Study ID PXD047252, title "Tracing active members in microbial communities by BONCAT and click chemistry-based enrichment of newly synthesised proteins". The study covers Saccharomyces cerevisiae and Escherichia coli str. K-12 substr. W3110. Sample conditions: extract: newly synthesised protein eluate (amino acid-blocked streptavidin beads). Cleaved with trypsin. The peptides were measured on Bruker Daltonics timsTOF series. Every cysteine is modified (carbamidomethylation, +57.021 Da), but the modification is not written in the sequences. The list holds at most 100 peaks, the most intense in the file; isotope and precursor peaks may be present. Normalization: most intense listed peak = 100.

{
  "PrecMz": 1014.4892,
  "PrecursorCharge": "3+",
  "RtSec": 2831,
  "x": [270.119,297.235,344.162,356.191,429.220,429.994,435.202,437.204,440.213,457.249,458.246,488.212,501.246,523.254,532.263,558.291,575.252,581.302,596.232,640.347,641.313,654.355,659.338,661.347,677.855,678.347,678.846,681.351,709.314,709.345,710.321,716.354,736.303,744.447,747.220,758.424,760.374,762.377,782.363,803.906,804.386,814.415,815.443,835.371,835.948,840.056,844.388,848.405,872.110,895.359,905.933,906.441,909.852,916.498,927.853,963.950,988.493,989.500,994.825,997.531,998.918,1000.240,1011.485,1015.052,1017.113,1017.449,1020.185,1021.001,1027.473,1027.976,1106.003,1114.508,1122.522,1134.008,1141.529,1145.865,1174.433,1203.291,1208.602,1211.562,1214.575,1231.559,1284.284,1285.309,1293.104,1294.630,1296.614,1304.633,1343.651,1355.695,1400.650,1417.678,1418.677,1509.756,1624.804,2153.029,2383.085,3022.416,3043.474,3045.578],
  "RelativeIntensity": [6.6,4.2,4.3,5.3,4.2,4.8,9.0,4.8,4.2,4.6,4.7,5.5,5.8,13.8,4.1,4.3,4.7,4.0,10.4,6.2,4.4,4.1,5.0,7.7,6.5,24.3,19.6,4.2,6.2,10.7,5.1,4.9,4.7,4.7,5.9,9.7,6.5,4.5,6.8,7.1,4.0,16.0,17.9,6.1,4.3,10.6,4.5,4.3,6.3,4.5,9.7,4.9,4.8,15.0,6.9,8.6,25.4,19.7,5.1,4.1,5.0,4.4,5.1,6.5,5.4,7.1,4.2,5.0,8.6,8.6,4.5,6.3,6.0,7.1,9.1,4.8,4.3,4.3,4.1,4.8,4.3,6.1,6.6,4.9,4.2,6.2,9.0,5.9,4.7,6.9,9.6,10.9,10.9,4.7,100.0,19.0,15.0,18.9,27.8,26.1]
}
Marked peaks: [(1624.804, "y15"), (988.493, "b10"), (678.347, "y12^2+"), (989.500, "b10 iso1"), (678.846, "y12^2+ iso1"), (2153.029, "y19"), (815.443, "y7"), (2383.085, "y21"), (916.498, "y8"), (1418.677, "b13 iso1"), (1417.678, "b13"), (596.232, "int(PGDPND)"), (758.424, "y6"), (905.933, "y16^2+"), (1400.650, "b13-NH3"), (1141.529, "y20^2+"), (435.202, "y3"), (1027.473, "y18^2+"), (1027.976, "y18^2+ iso1"), (803.906, "y15-H2O^2+"), (1355.695, "y12"), (760.374, "b8"), (1231.559, "b12"), (356.191, "b4"), (659.338, "b7"), (906.441, "y16^2+ iso1"), (1343.651, "y24^2+"), (1509.756, "y14-H2O"), (457.249, "b5"), (641.313, "b7-H2O"), (558.291, "b6"), (1214.575, "b12-NH3"), (1293.104, "y23^2+"), (440.213, "b5-NH3"), (804.386, "y15-NH3^2+")]
Proposed peptides:
  GGQLTTTTEVENWPGDPNDLTGPLLMER (prob. 99%)
Monoisotopic mass: 3040.4448 Da; Explained intensity: 50%; Cleavages seen: 14 of 27; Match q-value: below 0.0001; Protein match: Thioredoxin reductase (trxB, P0A9P5); Measured neutral mass: 3040.446 Da; Stretches of unproven order: G1-L4, E11-N12, P14-D16, P17-L20, P23-L25, M26-R28